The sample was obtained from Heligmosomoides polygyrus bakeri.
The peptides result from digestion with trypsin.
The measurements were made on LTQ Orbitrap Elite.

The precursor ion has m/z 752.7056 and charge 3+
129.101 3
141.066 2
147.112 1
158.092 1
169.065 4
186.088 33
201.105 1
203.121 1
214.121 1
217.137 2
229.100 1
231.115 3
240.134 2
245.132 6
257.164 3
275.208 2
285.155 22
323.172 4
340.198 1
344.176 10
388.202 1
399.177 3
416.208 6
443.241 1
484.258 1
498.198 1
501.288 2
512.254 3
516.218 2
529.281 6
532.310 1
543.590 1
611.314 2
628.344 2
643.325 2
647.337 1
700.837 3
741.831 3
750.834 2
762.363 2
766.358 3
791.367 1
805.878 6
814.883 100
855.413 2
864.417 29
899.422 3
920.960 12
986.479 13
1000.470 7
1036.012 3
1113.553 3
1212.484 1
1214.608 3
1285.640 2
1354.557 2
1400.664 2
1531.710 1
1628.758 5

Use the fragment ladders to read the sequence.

Precursor: m/z 752.7056; charge: 3+; neutral mass: 2255.095 Da.

y ions read from the C-terminal end; the starting point is water plus a proton (19.018):
y1 147.112: +128.094 = K
y2 275.208: +128.096 = K
y 532.310: +257.102 = a gap (could be A + W, or E + Q, in either order)
y 647.337: +115.027 = D
y 762.363: +115.026 = D
y 899.422: +137.059 = H
y 1000.470: +101.048 = T
y 1113.553: +113.083 = L/I
y 1214.608: +101.055 = T
y 1285.640: +71.032 = A
y 1400.664: +115.024 = D
y 1531.710: +131.046 = M
y 1628.758: +97.048 = P
Step from the final y ion to the whole peptide (MH+): 627.34 = a gap that this step does not resolve

b series, reading in from the N-terminus, initial value a proton (1.007):
b2 186.088: +185.081 = a gap (could be A + N, or G + Q, in either order)
b3 285.155: +99.067 = V
b5 529.281: +244.126 = a gap (could be F + P, or L/I + M, in either order)
b6 628.344: +99.063 = V

Sequence with mass gaps: <185.081>V<244.126>VPMDATLTHDD<257.102>KK. L = Leu or Ile.

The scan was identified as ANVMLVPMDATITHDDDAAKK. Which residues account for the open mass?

185.081: AN, 185.080 by calculation
244.126: ML, 244.125 by calculation
257.102: DAA, 257.101 by calculation
Calculated mass 2255.093 Da; observed 2255.095 Da.

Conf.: 99%
Ions assigned: y1-H2O (129.101), y1 (147.112), a2 (158.092), b2 (186.088), int PM-CO (201.105), int VM-CO (203.121), int NV (214.121), int ML-CO (217.137), int PM (229.100), int VM (231.115), int ML (245.132), a3 (257.164), y2 (275.208), b3 (285.155), a5 (501.288), b5-NH3 (512.254), b5 (529.281), y5 (532.310), b6 (628.344), y12^2 (643.325), y6 (647.337), y13^2 (700.837), y7 (762.363), y14^2 (766.358), y15-H2O^2 (805.878), y15^2 (814.883), y16-H2O^2 (855.413), y16^2 (864.417), y8 (899.422), y17^2 (920.960), y18^2 (986.479), y9 (1000.470), y19^2 (1036.012), y10 (1113.553), y11 (1214.608), y12 (1285.640), y13 (1400.664), y14 (1531.710), y15 (1628.758)